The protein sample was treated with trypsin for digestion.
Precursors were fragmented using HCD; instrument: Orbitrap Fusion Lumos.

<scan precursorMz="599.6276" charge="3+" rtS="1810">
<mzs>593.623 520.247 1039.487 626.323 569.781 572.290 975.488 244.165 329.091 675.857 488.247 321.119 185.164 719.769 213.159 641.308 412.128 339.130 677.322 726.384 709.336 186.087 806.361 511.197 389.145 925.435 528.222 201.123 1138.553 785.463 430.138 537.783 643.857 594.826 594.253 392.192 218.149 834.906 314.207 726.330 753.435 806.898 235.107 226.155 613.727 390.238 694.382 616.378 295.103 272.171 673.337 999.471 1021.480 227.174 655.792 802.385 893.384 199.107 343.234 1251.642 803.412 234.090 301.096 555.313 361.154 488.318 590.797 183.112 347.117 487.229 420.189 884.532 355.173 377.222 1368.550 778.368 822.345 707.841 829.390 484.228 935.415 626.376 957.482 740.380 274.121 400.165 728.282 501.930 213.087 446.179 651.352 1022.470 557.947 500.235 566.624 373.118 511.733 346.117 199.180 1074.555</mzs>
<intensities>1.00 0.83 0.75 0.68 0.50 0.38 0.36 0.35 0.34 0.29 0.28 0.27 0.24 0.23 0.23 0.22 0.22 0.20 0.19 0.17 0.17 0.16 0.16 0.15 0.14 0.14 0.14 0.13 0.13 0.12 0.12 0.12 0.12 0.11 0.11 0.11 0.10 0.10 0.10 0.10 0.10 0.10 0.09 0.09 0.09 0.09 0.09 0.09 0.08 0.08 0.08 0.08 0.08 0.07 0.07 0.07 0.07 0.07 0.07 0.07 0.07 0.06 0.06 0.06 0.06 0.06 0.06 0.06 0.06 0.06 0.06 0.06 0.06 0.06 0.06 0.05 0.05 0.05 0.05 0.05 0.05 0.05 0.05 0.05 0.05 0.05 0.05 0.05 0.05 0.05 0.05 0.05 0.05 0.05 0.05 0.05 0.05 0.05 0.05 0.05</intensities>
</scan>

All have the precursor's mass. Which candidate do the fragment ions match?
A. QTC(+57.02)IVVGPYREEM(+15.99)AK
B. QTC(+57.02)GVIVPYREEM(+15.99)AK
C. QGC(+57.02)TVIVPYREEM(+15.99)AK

QGC(+57.02)TVIVPYREEM(+15.99)AK, option C. Tally of matched b and y ions: 4 for A, 9 for B and 12 for C.

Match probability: 0.99
Fragment annotation:
| m/z | ion |
|---|---|
| 185.164 | internal VI-CO |
| 186.087 | b2 |
| 201.123 | y2-NH3 |
| 213.159 | internal VI |
| 218.149 | y2 |
| 314.207 | internal TVI |
| 329.091 | b3-NH3 |
| 346.117 | b3 |
| 361.154 | internal C(+57.02)TV |
| 430.138 | b4-NH3 |
| 488.247 | y8-CH4SO++ |
| 511.733 | y8-NH3++ |
| 520.247 | y8++ |
| 528.222 | b5-H2O |
| 537.783 | y9-CH4SO++ |
| 569.781 | y9++ |
| 593.623 | prec-H2O+++ |
| 626.323 | y10++ |
| 641.308 | b6-H2O |
| 643.857 | y11-CH4SO++ |
| 675.857 | y11++ |
| 694.382 | y12-CH4SO++ |
| 707.841 | b12-H2O++ |
| 726.384 | y12++ |
| 740.380 | b7-H2O |
| 822.345 | internal PYREEM(+15.99) |
| 834.906 | y14++ |
| 975.488 | y8-CH4SO |
| 1021.480 | y8-H2O |
| 1039.487 | y8 |
| 1074.555 | y9-CH4SO |
| 1138.553 | y9 |
| 1251.642 | y10 |